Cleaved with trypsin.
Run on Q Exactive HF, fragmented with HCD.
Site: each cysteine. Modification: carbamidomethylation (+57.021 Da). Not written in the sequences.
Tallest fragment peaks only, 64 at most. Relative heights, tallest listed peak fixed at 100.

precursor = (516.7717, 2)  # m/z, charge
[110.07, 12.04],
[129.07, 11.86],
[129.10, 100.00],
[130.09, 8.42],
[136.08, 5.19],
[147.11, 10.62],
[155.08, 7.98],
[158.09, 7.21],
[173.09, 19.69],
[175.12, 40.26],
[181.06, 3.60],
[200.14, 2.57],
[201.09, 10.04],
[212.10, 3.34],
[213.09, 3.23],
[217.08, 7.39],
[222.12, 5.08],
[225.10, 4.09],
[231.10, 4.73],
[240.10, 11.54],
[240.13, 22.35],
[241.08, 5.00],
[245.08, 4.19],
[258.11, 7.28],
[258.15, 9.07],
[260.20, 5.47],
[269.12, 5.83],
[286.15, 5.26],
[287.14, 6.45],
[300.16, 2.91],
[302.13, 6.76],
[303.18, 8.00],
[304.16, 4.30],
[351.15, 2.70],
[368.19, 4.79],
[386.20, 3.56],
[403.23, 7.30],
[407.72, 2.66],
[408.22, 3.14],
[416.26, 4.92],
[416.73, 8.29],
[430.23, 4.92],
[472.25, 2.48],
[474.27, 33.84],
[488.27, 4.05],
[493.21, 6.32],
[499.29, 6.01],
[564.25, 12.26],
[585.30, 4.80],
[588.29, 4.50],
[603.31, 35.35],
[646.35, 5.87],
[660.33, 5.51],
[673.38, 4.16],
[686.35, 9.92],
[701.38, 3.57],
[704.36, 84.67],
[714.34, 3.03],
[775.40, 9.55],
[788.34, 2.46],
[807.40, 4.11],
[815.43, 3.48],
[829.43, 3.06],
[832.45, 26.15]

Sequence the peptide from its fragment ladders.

A precursor at m/z 516.7717 with charge 2+ means a neutral mass of 1031.529 Da.

With water plus a proton (19.018) as the starting point, the y ladder from the C-terminus reads:
y1 175.12: +156.10 = R
y2 304.16: +129.04 = E
y3 403.23: +99.07 = V
y4 474.27: +71.04 = A
y5 603.31: +129.04 = E
y6 704.36: +101.05 = T
y7 832.45: +128.09 = K
Between the last y ion and the whole peptide (MH+): 200.09 = tentatively A + E, order unknown

Reading the b ions from the N-terminus, with a proton (1.007) as the start:
b2 201.09: +200.08 = tentatively A + E, order unknown
b4 430.23: +229.14 = tentatively K + T, order unknown

Sequence with mass gaps: {200.08}KTEAVER.

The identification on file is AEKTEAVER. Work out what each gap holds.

The gap of 200.08 is AE, calculated 200.080.
The whole peptide comes to 1031.525 Da, against 1031.529 measured.

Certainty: 99%
Interpreted peaks:
175.12	y_1 +R
304.16	y_2 +E
403.23	y_3 +V
474.27	y_4 +A
603.31	y_5 +E
704.36	y_6 +T
832.45	y_7 +K
416.73	y_7(2+)
201.09	b_2 +AE
430.23	b_4 +KT
158.09	y_1-NH3
286.15	y_2-H2O
287.14	y_2-NH3
386.20	y_3-NH3
585.30	y_5-H2O
686.35	y_6-H2O
815.43	y_7-NH3
407.72	y_7-H2O(2+)
408.22	y_7-NH3(2+)
472.25	y_8-H2O(2+)
173.09	a_2
213.09	int(TE-H2O)
231.10	int(TE)
240.13	int(EK-H2O)
258.15	int(EK)
300.16	int(EAV)
302.13	int(TEA)